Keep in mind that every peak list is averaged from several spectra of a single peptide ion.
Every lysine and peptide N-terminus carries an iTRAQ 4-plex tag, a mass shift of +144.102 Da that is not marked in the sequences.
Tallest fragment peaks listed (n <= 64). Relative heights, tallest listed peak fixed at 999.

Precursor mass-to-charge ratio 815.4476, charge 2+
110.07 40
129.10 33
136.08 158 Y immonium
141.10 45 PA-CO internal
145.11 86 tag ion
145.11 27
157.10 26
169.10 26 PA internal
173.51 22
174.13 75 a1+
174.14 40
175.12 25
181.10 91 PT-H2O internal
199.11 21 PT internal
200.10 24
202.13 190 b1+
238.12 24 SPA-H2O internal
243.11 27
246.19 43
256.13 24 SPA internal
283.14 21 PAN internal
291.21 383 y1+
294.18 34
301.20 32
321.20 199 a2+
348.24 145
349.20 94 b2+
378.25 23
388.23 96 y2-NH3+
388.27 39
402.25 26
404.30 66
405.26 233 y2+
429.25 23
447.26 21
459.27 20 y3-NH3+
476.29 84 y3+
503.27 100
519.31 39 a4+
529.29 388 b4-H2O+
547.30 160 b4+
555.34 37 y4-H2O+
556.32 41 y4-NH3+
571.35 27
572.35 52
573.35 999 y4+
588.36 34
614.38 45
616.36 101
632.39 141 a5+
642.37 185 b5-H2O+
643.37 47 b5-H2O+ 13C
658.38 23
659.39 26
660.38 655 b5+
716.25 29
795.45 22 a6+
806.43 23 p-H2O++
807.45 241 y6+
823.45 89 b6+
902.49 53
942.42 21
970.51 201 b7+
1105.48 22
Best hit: GFPTIYFSPANK - secure
PTMs: only the fixed ones
Formula: C73[13C]6H116N16[15N]2O19
Calculated mass: 1628.8806 Da
Bonds covered: 10 of 11
Order not fixed by the main ion series: P3-T4

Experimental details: Species of origin: Plasmodium falciparum. Method used for fragmentation: HCD.